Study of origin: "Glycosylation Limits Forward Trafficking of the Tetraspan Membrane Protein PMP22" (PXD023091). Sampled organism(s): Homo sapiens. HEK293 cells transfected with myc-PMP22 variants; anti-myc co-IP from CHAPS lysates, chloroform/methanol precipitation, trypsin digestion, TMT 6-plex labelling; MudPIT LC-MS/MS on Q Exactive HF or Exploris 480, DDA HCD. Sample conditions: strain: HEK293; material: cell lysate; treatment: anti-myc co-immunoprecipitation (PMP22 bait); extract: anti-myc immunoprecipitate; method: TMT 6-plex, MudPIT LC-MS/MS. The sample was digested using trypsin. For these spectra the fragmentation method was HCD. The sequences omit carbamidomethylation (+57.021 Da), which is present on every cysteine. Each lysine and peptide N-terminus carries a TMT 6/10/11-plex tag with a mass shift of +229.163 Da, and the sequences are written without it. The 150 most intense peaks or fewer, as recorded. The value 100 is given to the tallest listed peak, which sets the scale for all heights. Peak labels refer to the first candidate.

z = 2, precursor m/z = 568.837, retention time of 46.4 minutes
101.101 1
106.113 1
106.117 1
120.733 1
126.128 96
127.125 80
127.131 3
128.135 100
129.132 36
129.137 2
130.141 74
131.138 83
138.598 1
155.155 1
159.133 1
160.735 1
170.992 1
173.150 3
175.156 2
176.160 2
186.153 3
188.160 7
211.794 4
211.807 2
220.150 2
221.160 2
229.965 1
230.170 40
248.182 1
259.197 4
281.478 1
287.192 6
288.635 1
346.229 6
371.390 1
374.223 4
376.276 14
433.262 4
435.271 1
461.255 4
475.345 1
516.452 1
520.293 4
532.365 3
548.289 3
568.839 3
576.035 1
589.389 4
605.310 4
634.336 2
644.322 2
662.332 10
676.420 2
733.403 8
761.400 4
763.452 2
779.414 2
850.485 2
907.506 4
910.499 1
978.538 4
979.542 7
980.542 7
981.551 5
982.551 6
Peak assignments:
y1	376.276
y2	475.345
y3	532.365
y4	589.389
y5	676.420
y6	763.452
y7	850.485
b1	287.192
b2	374.223
b3	461.255
b4	548.289
b5	605.310
b6	662.332
b7	761.400
b6-H2O	644.322
a1	259.197
a2	346.229
a3	433.262
a4	520.293
a6	634.336
a7	733.403
precursor++	568.839
intact tag	230.170
reporter ion	126.128
reporter ion	127.125
reporter ion	127.131
reporter ion	128.135
reporter ion	129.132
reporter ion	129.137
reporter ion	130.141
reporter ion	131.138
Putative peptide: GSSSGGVK 0.99
Molecular formula: C42[13C]8H87N11[15N]2O16 | Monoisotopic mass: 1135.6603 Da | Share of listed intensity explained: 89% | Bond coverage: 7 of 7 | Protein match: Keratin, type II cytoskeletal 1 (KRT1, P04264) | Precursor neutral mass: 1135.659 Da | Order not fixed by the main ion series: none